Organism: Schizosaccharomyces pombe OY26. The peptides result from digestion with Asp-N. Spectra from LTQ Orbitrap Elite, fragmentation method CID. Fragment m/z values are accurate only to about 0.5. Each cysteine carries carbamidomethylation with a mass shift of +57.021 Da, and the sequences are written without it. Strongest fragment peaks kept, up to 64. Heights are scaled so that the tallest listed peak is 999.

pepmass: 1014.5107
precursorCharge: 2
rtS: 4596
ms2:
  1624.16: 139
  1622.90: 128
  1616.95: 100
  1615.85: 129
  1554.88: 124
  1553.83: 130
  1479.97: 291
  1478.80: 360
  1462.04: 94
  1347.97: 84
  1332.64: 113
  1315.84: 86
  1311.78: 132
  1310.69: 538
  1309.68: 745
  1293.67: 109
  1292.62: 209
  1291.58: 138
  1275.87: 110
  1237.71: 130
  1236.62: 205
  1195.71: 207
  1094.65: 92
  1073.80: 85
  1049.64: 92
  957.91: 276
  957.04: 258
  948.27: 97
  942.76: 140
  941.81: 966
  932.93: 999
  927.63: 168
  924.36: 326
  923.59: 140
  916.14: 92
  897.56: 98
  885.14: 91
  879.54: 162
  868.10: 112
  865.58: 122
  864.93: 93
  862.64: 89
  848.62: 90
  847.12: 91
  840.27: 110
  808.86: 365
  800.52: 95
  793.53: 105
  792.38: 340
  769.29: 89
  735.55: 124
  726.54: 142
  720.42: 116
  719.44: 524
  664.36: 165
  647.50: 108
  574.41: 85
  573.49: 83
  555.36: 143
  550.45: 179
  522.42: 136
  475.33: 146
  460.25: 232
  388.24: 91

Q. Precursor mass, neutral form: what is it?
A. Multiplying (m/z − 1.00728) by 2 gives a neutral mass of 2027.007 Da.

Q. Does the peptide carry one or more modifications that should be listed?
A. Modifications to report: none.

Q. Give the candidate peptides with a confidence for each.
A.
* DALLHNQSTNTNPFSKLQ 99%

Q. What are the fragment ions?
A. y3 = 388.24, y4 = 475.33, a5 = 522.42, b5 = 550.45, b6 = 664.36, y6 = 719.44, y6 iso1 = 720.42, b7 = 792.38, b7 iso1 = 793.53, y14++ = 808.86, y15++ = 864.93, b8 = 879.54, b16++ = 885.14, b17++ = 941.81, y17++ = 957.04, b10 = 1094.65, b11 = 1195.71, y11 = 1236.62, y11 iso1 = 1237.71, b12-H2O = 1291.58, b12-NH3 = 1292.62, b12-NH3 iso1 = 1293.67, b12 = 1309.68, b12 iso1 = 1310.69, y13 = 1478.80, y13 iso1 = 1479.97, b14 = 1553.83, b14 iso1 = 1554.88, y14 = 1615.85, y14 iso1 = 1616.95, b15-H2O = 1622.90

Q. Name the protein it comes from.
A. Pyruvate carboxylase (pyr1, Q9UUE1), residues 6 to 23.

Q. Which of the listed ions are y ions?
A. y3, y4, y6, y11, y13, y14, y15 and y17.